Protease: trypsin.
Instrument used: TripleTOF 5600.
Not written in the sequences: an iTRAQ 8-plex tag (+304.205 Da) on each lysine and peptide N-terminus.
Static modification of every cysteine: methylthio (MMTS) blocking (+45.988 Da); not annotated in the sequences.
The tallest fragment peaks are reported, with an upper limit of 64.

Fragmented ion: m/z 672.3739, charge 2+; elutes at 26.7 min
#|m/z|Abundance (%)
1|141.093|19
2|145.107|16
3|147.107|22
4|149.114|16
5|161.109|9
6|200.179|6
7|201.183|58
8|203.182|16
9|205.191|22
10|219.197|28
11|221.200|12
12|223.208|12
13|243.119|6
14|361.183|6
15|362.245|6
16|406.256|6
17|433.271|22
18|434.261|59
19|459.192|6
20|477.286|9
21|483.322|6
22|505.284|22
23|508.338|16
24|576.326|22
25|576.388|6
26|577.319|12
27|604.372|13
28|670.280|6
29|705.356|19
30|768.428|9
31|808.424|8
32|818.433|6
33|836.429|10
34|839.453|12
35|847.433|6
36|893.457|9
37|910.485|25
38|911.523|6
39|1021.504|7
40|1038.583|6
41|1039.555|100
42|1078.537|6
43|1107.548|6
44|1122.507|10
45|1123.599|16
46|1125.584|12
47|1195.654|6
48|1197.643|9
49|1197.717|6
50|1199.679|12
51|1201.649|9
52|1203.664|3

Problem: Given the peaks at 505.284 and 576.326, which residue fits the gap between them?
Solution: The spacing comes out at 71.042. That corresponds to alanine (A), residue mass 71.037.

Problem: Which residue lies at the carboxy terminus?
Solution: The residue is lysine (K).

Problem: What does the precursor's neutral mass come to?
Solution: 1342.733 Da, obtained as 2 × (m/z − 1.00728).

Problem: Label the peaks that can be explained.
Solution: 434.261 b1; 910.485 y6; 576.326 b3; 505.284 b2; 508.338 y2; 839.453 y5; 836.429 b5; 768.428 y4; 893.457 y6-NH3; 406.256 a1

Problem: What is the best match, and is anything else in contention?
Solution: EAAEMGK (fairly high, 90%)

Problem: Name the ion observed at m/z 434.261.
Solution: That's b1 at m/z 434.261, in other words the first residue (E), charge 1+.

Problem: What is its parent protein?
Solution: Elongation factor 1-alpha 1 (EEF1A1, P68104), residues 45 to 51; the same sequence is also encoded elsewhere (other genes: 2).

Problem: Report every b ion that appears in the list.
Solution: b1, b2, b3 and b5.